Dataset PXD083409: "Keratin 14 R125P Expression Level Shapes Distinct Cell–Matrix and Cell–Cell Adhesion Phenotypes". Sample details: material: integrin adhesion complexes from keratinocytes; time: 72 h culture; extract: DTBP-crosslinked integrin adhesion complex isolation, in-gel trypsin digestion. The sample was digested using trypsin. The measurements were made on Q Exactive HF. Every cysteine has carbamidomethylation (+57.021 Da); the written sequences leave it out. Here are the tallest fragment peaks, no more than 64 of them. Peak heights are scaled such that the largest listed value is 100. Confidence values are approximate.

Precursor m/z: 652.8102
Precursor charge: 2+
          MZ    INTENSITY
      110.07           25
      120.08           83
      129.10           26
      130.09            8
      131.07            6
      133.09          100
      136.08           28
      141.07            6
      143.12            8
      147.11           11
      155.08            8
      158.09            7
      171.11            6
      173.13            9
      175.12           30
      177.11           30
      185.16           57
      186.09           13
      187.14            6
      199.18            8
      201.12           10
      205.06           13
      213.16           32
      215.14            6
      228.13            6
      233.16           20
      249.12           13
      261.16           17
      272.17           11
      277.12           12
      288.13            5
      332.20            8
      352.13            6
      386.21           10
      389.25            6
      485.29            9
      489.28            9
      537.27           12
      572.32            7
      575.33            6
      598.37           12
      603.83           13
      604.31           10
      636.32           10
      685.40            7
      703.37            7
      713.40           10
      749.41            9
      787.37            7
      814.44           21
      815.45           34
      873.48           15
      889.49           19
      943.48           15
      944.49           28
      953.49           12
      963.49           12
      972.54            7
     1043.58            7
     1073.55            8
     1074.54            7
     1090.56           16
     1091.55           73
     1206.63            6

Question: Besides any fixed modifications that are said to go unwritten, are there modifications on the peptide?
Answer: Yes. The peptide carries the following: oxidation on M1 and oxidation on M8.

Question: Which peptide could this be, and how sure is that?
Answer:
1) M(+15.99)GFGFISM(+15.99)INR (0.99)

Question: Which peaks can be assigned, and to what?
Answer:
| m/z | ion |
|---|---|
| 120.08 | F immonium |
| 175.12 | y1 |
| 889.49 | y8-CH4SO |
| 205.06 | b2 |
| 953.49 | y8 |
| 636.32 | y5 |
| 485.29 | y4-CH4SO |
| 158.09 | y1-NH3 |
| 572.32 | y5-CH4SO |
| 685.40 | y6-CH4SO |
| 352.13 | b3 |
| 141.07 | b2-CH4SO |
| 288.13 | b3-CH4SO |

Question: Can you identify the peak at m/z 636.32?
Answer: Assignment for m/z 636.32: y5, i.e. the last 5 residues (SMINR), charge 1+.